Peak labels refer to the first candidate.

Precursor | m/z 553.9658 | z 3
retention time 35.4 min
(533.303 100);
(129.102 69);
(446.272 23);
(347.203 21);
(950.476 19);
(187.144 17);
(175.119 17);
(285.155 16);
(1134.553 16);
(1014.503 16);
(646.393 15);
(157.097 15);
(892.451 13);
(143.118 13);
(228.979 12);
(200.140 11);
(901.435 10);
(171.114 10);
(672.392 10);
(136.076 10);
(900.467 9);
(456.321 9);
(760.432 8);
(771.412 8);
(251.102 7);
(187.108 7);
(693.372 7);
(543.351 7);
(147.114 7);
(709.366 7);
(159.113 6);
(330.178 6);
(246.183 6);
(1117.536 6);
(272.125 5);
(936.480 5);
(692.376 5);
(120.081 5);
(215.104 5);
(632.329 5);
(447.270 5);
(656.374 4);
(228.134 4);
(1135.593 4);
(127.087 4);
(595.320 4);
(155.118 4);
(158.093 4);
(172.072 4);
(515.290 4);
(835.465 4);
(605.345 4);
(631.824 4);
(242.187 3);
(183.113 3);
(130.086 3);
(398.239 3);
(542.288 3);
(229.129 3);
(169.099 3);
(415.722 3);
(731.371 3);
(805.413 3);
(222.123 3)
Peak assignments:
mz,ion
175.119,y1
347.203,y3
446.272,y4
533.303,y5
646.393,y6
760.432,y7
1134.553,y11
631.824,y12^2
171.114,b2
285.155,b3
398.239,b4
771.412,b8
900.467,b9
1014.503,b10
158.093,y1-17
229.129,y2-17
330.178,y3-17
515.290,y5-18
1117.536,y11-17
143.118,a2
159.113,internal-SV-28
169.099,internal-SV-18
172.072,internal-GN
187.108,internal-SV
200.140,internal-NL-28
228.134,internal-NL
242.187,internal-LK
632.329,y12^2 M+1
Peptide: IGNLKGGMENISVTAR
Reliability: 0.99
PTMs: none; Elemental formula: C69H122N22O23S; Precursor mass error: -1.1 ppm; Cleavages seen: 11 of 15; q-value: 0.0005; Neutral mass: 1658.876 Da

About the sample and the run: Sample details: organism: Metallosphaera javensis; material: whole cells; treatment: none (host monoculture). Proteins were proteolysed with trypsin. Acquisition details: instrument Orbitrap Exploris 480, fragmentation HCD.